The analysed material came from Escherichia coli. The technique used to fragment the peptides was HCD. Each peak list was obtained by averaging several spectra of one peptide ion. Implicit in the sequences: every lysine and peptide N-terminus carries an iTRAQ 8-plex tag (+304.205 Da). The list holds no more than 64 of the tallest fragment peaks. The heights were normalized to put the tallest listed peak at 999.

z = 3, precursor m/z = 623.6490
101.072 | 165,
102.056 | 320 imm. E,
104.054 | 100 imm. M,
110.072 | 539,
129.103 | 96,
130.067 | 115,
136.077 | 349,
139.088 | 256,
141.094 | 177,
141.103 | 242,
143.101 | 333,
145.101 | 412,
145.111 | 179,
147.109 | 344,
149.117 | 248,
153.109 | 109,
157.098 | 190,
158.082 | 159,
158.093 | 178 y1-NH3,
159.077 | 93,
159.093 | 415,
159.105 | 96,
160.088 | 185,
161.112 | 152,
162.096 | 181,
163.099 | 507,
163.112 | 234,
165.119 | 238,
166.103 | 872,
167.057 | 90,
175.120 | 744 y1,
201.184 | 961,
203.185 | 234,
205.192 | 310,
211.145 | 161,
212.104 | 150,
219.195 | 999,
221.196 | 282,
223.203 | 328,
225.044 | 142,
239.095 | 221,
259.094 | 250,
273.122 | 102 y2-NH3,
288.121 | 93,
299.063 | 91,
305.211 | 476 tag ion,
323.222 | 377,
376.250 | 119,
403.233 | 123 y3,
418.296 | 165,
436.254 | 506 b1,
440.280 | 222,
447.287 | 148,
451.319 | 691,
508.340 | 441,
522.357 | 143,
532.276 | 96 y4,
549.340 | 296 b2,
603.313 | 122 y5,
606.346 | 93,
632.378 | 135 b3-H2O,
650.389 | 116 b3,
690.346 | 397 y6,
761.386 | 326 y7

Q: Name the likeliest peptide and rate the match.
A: MITEGSNAASAEIDR - very strong, 99%

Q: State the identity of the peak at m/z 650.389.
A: The ion observed at m/z 650.389 is b3. It represents the first 3 residues (MIT), charge 1+.

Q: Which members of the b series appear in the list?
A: b1, b2 and b3.

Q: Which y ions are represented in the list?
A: y1, y3, y4, y5, y6 and y7.